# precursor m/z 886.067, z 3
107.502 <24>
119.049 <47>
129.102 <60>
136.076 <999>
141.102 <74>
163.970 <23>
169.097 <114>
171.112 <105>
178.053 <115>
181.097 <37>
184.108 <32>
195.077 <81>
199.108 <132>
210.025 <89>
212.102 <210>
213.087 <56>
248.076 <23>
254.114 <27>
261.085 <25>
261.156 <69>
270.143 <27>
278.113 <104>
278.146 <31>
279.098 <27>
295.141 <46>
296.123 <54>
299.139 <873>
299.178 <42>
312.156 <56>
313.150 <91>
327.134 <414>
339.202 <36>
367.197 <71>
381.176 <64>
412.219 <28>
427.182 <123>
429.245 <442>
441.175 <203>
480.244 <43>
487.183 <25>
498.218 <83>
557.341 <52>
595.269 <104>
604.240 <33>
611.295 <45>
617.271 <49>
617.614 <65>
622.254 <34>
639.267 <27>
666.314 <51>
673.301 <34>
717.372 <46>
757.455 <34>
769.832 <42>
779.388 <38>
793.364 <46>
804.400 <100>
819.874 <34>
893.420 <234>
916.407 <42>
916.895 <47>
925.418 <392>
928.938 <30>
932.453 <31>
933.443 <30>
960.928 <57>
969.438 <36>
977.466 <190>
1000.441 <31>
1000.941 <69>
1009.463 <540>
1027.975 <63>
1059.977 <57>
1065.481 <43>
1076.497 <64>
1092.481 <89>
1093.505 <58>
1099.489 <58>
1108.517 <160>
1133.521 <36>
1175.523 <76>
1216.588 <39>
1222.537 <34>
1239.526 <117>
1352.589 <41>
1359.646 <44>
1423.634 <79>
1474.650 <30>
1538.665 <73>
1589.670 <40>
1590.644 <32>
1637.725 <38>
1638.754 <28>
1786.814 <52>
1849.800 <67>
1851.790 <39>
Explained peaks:
* 129.102 = y1-H2O
* 136.076 = imm Y
* 141.102 = int PA-CO
* 169.097 = int PA
* 171.112 = int PT-CO
* 181.097 = int PT-H2O
* 184.108 = int NP-CO
* 199.108 = int PT
* 212.102 = int NP
* 213.087 = int PD
* 261.156 = y2
* 270.143 = int TPA
* 278.113 = int YN
* 299.139 = a2
* 312.156 = int PDV
* 313.150 = int NPT
* 327.134 = b2
* 367.197 = int PTPA
* 381.176 = int PAPD
* 412.219 = y4-NH3
* 427.182 = int PDVD
* 429.245 = y4
* 441.175 = b3
* 480.244 = int PAPDV
* 498.218 = int PDVDA
* 557.341 = y5
* 595.269 = int PAPDVD
* 622.254 = b5-NH3
* 639.267 = b5
* 717.372 = y6
* 769.832 = y13++
* 804.400 = y7
* 916.407 = y16-H2O++
* 916.895 = y16-NH3++
* 925.418 = y16++
* 932.453 = y8
* 960.928 = y17++
* 1000.441 = y18-H2O++
* 1000.941 = y18-NH3++
* 1009.463 = y18++
* 1027.975 = y19-CH4SO++
* 1059.977 = y19++
* 1092.481 = y9
* 1099.489 = y20-H2O++
* 1108.517 = y20++
* 1175.523 = y10-CH4SO
* 1239.526 = y10
* 1352.589 = y11
* 1359.646 = y12-CH4SO
* 1423.634 = y12
* 1538.665 = y13
* 1637.725 = y14
* 1849.800 = y16
Peptide call: YYNPTPAPDVDAIM[Oxidation]C[Carbamidomethyl]QSC[Carbamidomethyl]KPANK, 0.99
Matched intensity: 77% | Measured neutral mass: 2655.179 Da | Order not shown by the fragments: P8-D9, P20-A21, N22-K23

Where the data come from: Digest: trypsin. Instrument = Q Exactive; fragmentation = HCD.